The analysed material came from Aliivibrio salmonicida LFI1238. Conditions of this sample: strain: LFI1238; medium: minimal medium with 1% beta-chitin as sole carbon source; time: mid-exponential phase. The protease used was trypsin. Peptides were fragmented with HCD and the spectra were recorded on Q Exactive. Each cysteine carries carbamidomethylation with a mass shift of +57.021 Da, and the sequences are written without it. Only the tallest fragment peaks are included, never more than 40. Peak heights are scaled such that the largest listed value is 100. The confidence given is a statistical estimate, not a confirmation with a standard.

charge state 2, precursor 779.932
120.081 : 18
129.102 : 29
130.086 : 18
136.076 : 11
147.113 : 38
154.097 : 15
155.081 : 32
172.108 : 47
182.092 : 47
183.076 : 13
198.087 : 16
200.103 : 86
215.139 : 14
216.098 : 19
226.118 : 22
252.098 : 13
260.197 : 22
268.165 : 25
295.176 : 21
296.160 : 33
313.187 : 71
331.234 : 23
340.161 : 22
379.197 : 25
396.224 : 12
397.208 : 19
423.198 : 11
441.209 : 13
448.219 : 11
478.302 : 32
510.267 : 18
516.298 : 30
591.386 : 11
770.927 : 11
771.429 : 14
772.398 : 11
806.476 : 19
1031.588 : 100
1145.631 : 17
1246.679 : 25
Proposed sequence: QAITNPQNTLFAIK (0.99)
Modified residues: none
Molecular formula: C70H115N19O21
Calculated monoisotopic mass: 1557.8515 Da
Intensity explained: 85%
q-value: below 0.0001
Protein: Chaperone protein DnaK (dnaK, B6EKA1)
Location: 56-69
Observed mass: 1557.849 Da
Stretches of unproven order: Q1-A2, P6-Q7, N8-T9
What each peak is:
imm. F	120.081
y1-H2O	129.102
y1-NH3	130.086
y1	147.113
a2	172.108
b2-H2O	182.092
b2-NH3	183.076
internal TN-H2O	198.087
b2	200.103
internal IT	215.139
internal TN	216.098
internal PQ	226.118
y2	260.197
b3-H2O	295.176
b3-NH3	296.160
b3	313.187
y3	331.234
internal NPQ	340.161
b4-H2O	396.224
b4-NH3	397.208
internal TNPQ	441.209
y4	478.302
b5-H2O	510.267
y9²⁺	516.298
y5	591.386
precursor-H2O²⁺	770.927
precursor-H2O²⁺+i	771.429
y7	806.476
y9	1031.588
y10	1145.631
y11	1246.679